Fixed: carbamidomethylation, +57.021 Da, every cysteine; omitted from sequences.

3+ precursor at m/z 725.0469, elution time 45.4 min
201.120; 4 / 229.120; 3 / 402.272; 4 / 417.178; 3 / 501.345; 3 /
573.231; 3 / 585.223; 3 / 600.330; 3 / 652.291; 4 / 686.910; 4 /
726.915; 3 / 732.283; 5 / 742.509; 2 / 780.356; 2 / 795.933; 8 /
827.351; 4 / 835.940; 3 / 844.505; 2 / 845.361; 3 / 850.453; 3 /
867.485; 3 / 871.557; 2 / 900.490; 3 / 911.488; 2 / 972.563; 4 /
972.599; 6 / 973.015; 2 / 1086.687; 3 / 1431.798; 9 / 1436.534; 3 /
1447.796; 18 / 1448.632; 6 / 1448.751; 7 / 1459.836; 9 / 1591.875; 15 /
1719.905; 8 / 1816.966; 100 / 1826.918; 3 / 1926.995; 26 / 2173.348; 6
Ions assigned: 402.272 (y4); 501.345 (y5); 742.509 (y7); 871.557 (y8); 972.599 (y9); 686.910 (y13++); 1459.836 (y14); 795.933 (y15++); 1719.905 (y16); 1816.966 (y17); 973.015 (y18++); 229.120 (b2); 780.356 (b14++); 900.490 (y17-NH3++); 1926.995 (y18-H2O); 201.120 (a2)
Putative IDs:
- DLQPEMSSAELTEKLVAAIK (confidence 99%)
PTMs: none
Calculated monoisotopic mass: 2172.1348 Da
Error: -7.3 ppm
Explained intensity: 62%
Cleavages seen: 12 of 19
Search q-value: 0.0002

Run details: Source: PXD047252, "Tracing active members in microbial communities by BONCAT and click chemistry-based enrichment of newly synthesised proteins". Species listed for the study: Saccharomyces cerevisiae and Escherichia coli str. K-12 substr. W3110. Sample conditions: extract: newly synthesised protein eluate (amino acid-blocked streptavidin beads). The peptides result from digestion with trypsin. MS used: Bruker Daltonics timsTOF series.